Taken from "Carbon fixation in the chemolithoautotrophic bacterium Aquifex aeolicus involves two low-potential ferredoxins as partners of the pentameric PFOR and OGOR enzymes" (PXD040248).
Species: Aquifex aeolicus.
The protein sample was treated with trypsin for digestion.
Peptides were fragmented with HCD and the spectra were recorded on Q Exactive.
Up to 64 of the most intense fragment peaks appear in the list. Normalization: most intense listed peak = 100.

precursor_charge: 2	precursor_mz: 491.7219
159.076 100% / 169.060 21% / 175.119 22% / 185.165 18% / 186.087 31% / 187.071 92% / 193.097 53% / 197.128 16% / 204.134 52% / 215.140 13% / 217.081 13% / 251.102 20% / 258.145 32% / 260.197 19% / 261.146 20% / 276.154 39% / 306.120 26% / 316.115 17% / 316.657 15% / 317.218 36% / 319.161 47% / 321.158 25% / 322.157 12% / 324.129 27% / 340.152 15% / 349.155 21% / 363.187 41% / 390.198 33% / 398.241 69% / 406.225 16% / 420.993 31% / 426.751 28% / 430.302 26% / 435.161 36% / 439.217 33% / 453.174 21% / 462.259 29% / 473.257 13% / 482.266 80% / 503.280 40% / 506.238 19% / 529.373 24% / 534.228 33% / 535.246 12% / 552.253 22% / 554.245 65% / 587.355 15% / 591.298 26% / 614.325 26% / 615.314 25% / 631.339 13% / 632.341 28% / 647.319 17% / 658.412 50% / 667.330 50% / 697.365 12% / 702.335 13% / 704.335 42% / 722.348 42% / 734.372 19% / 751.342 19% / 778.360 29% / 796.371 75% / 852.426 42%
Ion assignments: 159.076 = a2 | 169.060 = b2-18 | 187.071 = b2 | 258.145 = y2-18 | 276.154 = y2 | 316.115 = b3 | 439.217 = y3 | 554.245 = y4 | 667.330 = y5 | 778.360 = y6-18 | 796.371 = y6
ID: GEEIDYEK 99%
Chemical formula: C42H63N9O18
Precursor mass error: +0.1 ppm
Share of listed intensity explained: 27%
Bonds covered: 5 of 7
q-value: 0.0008
From protein: Ribonuclease R (rnr, O67834)
Protein positions: 568-575
Organism: Aquifex aeolicus
Order not fixed by the main ion series: G1-E2, E7-K8
Probably mixed in: EGHEVIGIK, charge 2, m/z 491.27; its peaks: 260.197 = y2 | 317.218 = y3 | 324.129 = b3 | 430.302 = y4 | 453.174 = b4 | 529.373 = y5 | 658.412 = y6 | 722.348 = b7